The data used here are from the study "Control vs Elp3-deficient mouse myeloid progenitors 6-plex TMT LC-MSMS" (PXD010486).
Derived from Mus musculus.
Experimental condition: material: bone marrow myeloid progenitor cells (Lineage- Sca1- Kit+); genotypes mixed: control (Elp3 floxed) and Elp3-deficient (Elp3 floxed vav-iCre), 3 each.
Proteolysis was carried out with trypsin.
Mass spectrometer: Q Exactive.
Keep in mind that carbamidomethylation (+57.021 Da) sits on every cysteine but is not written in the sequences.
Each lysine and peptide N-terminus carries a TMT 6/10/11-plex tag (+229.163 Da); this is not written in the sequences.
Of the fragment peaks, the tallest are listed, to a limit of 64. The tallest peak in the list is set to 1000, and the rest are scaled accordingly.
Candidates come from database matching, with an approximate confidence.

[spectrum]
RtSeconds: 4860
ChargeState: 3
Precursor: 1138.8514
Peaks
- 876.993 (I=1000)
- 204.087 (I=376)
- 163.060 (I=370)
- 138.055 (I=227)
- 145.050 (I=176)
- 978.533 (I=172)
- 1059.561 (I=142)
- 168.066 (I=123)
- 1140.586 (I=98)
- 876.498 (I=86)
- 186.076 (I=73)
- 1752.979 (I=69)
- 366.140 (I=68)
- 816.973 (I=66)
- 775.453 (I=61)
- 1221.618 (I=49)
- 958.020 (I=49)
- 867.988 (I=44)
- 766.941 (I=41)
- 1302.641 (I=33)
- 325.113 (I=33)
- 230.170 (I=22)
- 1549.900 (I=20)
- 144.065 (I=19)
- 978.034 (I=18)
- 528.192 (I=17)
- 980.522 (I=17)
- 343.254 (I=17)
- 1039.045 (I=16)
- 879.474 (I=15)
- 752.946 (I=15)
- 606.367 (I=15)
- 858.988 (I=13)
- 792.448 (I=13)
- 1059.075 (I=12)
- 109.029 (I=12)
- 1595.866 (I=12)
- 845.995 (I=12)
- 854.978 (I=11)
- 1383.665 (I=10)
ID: LN[Glycan:HexNAc2Hex9]LTSWKET (90%)
Formula: C135[13C]8H234N16[15N]2O75 | Mass error: +1.9 ppm | Explained intensity: 72% | Organism: Mus musculus
What each peak is: 876.993 (Y1²⁺), 204.087 (oxonium HexNAc), 138.055 (oxonium HexNAc fragment), 978.533 (Y2²⁺), 1059.561 (Y3²⁺), 168.066 (oxonium HexNAc-2H2O), 1140.586 (Y4²⁺), 186.076 (oxonium HexNAc-H2O), 1752.979 (Y1), 366.140 (oxonium HexHexNAc), 775.453 (Y0²⁺), 1221.618 (Y5²⁺), 230.170 (cleaved tag), 1549.900 (Y0), 144.065 (oxonium HexNAc fragment), 528.192 (oxonium Hex2HexNAc), 980.522 (y6), 343.254 (b1), 879.474 (y5), 606.367 (y3), 792.448 (y4)